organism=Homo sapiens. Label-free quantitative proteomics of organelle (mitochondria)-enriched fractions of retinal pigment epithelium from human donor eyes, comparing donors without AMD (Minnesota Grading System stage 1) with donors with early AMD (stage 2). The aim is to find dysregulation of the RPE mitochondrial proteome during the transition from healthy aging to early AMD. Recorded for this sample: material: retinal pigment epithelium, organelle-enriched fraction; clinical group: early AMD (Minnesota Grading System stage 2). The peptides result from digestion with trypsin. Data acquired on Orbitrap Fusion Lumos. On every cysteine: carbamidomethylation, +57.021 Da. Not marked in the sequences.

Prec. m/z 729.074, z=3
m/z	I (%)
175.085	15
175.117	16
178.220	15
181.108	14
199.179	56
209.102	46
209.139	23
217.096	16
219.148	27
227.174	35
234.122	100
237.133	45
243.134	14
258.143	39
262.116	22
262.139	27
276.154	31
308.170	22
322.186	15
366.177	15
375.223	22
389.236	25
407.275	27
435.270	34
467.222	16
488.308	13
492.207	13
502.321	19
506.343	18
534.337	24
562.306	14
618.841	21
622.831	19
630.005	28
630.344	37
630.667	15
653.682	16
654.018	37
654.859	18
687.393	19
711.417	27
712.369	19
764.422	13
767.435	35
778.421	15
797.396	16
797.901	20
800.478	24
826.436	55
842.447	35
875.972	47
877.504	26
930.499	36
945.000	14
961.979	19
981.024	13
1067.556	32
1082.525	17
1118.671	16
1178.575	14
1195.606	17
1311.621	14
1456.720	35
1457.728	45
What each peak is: 199.179 a2, 826.436 y13++, 875.972 y14++, 258.143 y2-H2O, 654.018 y16+++ isotope, 630.344 y15+++ isotope, 930.499 y7, 767.435 y6, 842.447 b14++, 227.174 b2, 435.270 b4, 1067.556 y8, 276.154 y2, 630.005 y15+++, 407.275 a4, 877.504 b8, 389.236 y3, 534.337 b5, 308.170 AHV internal, 502.321 y4, 506.343 a5, 654.859 y10++, 1195.606 y9, 653.682 y16+++, 322.186 LAH internal, 778.421 b13++, 1178.575 y9-NH3
Sequence: LLAHVTLELQHYHQLLEK (secure, 99%)
Calculated monoisotopic mass: 2184.2055 Da
Explained intensity: 49%
Bonds covered: 13 of 17
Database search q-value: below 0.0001
Protein match: Methionine--tRNA ligase, cytoplasmic (MARS1, P56192)
Position in protein: 681-698
Apparently also in the isolation window: NFTEVHPDYGSHIQALLDK, charge 3, m/z 728.69; its peaks: 262.116 b2, 262.139 y2, 375.223 y3, 488.308 y4, 492.207 b4, 800.478 y7